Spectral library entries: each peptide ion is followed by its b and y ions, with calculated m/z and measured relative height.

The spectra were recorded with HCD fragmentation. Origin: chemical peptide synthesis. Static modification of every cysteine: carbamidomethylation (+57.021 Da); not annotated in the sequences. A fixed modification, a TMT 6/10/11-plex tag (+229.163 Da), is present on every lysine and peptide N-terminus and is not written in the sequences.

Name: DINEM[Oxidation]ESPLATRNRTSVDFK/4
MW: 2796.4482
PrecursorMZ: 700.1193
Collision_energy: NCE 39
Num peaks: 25
345.197 92 b1
369.223 6 y4^2+
376.276 47 y1
451.260 5 y9^3+
458.281 48 b2
484.942 2 y10^3+
508.621 3 y11^3+
523.344 100 y2
541.314 4 y7^2+
572.324 69 b3
578.667 19 y13^3+
598.335 8 y8^2+
607.678 28 y14^3+
638.371 24 y3
650.692 7 y15^3+
701.367 67 b4
759.044 2 b18^3+
762.428 3 y11^2+
818.970 2 y12^2+
824.472 7 y5
848.402 4 b5
867.497 5 y13^2+
911.013 3 y14^2+
925.519 6 y6
1211.597 3 b19^2+

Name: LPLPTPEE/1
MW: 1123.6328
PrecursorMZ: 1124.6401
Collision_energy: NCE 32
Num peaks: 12
277.103 2 y2
343.254 63 b1
374.156 69 y3
440.307 21 b2
475.203 6 y4
553.391 100 b3
572.256 49 y5
650.444 3 b4
685.340 6 y6
751.492 43 b5
782.393 40 y7
977.587 8 b7

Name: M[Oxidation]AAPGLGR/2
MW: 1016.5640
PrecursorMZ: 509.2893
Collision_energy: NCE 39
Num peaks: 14
175.119 76 y1
232.140 11 y2
250.153 3 y5^2+
345.224 5 y3
377.206 8 b1
402.246 3 y4
448.243 12 b2
499.299 53 y5
519.280 17 b3
570.336 35 y6
641.373 100 y7
673.354 14 b5
786.438 2 b6
843.460 2 b7

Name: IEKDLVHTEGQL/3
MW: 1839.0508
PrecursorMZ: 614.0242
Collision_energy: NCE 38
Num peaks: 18
132.102 3 y1
260.160 3 y2
317.182 2 y3
343.254 3 b1
415.281 1 b3^2+
472.297 6 b2
472.794 52 b4^2+
529.337 53 b5^2+
578.871 100 b6^2+
647.400 26 b7^2+
684.331 1 y6
684.888 1 y10^2+
697.924 3 b8^2+
762.445 3 b9^2+
790.956 4 b10^2+
944.582 3 b4
1057.666 2 b5
1156.734 3 b6